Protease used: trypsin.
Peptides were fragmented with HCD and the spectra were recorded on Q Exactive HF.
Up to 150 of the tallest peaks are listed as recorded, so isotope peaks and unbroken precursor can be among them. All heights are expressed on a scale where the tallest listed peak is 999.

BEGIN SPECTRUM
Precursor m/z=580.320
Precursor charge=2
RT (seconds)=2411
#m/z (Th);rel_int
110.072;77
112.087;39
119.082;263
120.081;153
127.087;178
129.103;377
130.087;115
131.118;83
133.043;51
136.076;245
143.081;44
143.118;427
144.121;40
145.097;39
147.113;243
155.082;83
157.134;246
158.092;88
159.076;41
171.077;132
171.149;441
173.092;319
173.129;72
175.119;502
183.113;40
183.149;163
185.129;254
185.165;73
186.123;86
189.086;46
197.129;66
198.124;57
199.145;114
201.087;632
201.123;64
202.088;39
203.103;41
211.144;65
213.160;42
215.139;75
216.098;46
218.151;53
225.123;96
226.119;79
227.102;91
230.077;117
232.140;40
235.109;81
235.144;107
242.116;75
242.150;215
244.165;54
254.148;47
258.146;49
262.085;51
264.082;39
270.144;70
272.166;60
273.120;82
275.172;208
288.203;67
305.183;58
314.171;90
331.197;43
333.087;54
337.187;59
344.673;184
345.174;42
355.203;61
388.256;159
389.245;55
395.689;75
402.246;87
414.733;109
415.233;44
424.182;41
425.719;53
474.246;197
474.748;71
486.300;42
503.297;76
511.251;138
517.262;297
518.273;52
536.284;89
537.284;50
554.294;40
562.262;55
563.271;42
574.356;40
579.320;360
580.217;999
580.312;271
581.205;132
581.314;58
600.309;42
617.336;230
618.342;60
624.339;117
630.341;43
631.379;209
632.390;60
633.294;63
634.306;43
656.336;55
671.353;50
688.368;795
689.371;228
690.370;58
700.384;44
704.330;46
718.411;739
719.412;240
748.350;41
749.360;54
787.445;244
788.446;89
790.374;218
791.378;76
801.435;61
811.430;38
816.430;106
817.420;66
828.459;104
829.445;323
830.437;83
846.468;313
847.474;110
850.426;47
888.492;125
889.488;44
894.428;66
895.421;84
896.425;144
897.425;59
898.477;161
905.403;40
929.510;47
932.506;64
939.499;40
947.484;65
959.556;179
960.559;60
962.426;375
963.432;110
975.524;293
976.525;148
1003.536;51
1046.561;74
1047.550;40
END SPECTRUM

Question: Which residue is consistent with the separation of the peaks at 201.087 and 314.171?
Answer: With a residue mass of 113.084, leucine or isoleucine (L/I) matches the gap of 113.084.

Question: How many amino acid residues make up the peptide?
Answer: Number of residues: 12.

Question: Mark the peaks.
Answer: 147.113 y1 +K, 218.151 y2 +A, 275.172 y3 +G, 388.256 y4 +L, 574.356 y6 +SV, 631.379 y7 +G, 718.411 y8 +S, 846.468 y9 +Q, 959.556 y10 +I, 201.087 b2 +AE, 314.171 b3 +I, 129.103 y1-H2O, 130.087 y1-NH3, 201.123 y2-NH3, 258.146 y3-NH3, 828.459 y9-H2O, 829.445 y9-NH3, 414.733 y9-H2O++, 536.284 y11-NH3++, 511.251 b5-H2O, 173.092 a2, 242.150 internal LGA, 273.120 internal QSG, 415.233 y9-H2O++ 13C, 719.412 y8 13C, 847.474 y9 13C, 960.559 y10 13C

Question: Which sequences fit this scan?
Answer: AEIQSGSVLGAK - confident